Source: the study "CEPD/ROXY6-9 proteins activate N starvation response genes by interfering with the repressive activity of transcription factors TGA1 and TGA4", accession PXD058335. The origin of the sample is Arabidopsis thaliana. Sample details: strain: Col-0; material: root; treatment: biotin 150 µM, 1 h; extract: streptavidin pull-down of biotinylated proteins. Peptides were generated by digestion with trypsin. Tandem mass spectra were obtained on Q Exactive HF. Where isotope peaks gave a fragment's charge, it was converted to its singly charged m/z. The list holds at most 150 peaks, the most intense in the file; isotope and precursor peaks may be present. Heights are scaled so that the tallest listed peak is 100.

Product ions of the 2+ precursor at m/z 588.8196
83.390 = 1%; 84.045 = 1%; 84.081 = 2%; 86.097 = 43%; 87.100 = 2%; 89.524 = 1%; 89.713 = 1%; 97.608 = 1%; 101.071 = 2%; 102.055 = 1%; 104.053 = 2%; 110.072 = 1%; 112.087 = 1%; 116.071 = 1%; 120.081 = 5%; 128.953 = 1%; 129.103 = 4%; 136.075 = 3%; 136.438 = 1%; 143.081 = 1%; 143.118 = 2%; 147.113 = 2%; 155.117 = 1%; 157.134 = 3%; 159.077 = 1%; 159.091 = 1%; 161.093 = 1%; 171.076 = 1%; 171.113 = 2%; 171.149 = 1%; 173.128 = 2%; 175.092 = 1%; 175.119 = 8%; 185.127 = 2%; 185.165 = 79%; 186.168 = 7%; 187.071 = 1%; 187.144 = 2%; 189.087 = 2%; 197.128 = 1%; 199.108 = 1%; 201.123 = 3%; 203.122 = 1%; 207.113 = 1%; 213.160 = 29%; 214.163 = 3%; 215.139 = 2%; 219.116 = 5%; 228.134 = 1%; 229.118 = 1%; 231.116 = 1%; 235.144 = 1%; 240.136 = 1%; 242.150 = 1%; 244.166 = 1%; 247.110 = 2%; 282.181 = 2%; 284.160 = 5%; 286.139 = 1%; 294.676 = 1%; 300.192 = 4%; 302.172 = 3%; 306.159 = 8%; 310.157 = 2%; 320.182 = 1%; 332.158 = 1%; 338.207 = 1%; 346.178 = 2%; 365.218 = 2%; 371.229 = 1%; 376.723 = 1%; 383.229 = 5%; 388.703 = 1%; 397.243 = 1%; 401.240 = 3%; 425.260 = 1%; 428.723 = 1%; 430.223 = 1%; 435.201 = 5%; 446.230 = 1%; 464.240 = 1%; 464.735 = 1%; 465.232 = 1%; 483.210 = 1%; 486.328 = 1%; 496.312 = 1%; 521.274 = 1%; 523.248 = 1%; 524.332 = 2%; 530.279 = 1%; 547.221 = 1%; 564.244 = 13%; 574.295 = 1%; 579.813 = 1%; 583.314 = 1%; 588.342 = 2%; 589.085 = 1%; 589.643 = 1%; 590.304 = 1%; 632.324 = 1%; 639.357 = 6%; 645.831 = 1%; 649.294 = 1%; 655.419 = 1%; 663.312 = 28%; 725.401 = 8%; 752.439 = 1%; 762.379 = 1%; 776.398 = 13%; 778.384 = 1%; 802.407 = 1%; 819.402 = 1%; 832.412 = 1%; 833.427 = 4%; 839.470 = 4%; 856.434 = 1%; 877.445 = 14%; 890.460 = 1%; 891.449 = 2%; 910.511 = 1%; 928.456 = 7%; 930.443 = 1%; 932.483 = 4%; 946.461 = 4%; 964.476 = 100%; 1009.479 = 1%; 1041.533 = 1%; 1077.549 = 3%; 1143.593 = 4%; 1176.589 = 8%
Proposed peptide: VISTLVEEMR
Confidence in the match: confident, 99%
Alternatives: none close
Modified residues: none
Chemical formula: C50H89N13O17S
Calculated monoisotopic mass: 1175.6220 Da
Error: +2.2 ppm
Backbone bonds with an ion: 8 of 9
Ion assignments: 175.12 = y1, 306.16 = y2, 435.20 = y3, 564.24 = y4, 663.31 = y5, 332.16 = y5^2+, 776.40 = y6, 388.70 = y6^2+, 877.45 = y7, 964.48 = y8, 213.16 = b2, 300.19 = b3, 401.24 = b4, 547.22 = y4-NH3, 430.22 = y7-H2O^2+, 946.46 = y8-H2O, 530.28 = y9-H2O^2+, 282.18 = b3-H2O, 383.23 = b4-H2O, 496.31 = b5-H2O, 185.17 = a2, 579.81 = prec-H2O^2+, 161.09 = internal ST-CO, 171.08 = internal ST-H2O, 173.13 = internal IS-CO, 187.14 = internal TL-CO, 189.09 = internal ST, 197.13 = internal TL-H2O, 201.12 = internal IS, 215.14 = internal TL, 229.12 = internal VE, 284.16 = internal IST-H2O, 302.17 = internal IST, 84.05 = imm E-H2O, 86.10 = imm L/I, 102.06 = imm E, 104.05 = imm M, 112.09 = imm R-NH3, 87.10 = imm L/I iso1, 186.17 = a2 iso1, 214.16 = b2 iso1